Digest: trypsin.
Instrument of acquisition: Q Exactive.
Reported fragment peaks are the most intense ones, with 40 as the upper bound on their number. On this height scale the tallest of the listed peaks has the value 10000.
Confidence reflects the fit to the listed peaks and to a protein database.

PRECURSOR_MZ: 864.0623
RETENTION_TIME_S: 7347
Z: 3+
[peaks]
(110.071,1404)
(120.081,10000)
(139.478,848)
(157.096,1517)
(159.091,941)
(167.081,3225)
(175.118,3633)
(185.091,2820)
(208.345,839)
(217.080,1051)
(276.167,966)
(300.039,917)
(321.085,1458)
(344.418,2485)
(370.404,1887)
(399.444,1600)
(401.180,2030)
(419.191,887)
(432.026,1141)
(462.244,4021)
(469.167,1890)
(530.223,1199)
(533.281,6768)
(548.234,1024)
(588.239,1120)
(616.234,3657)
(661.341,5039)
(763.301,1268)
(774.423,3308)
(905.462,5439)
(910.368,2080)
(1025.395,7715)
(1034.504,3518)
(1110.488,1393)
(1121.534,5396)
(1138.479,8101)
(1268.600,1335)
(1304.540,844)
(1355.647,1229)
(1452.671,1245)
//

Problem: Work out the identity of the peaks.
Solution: 175.118 = y1 +R, 276.167 = y2 +T, 462.244 = y3 +W, 533.281 = y4 +A, 661.341 = y5 +Q, 774.423 = y6 +L, 905.462 = y7 +M, 1034.504 = y8 +E, 1121.534 = y9 +S, 1268.600 = y10 +F, 1355.647 = y11 +S, 469.167 = b4, 616.234 = b5 +F, 763.301 = b6 +F, 910.368 = b7 +F, 1025.395 = b8 +D, 1138.479 = b9 +L, 588.239 = a5, 1110.488 = a9, 157.096 = int PS-CO, 167.081 = int PS-H2O, 185.091 = int PS, 217.080 = int SE, 419.191 = int PSFS, 548.234 = int PSFSE, 110.071 = immonium H, 120.081 = immonium F, 159.091 = immonium W

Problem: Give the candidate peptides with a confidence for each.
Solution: DSEHFFFDLPSFSEMLQAWTR
ID confidence: confident

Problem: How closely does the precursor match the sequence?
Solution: The m/z calculates to 864.0618, so the error is +0.6 ppm.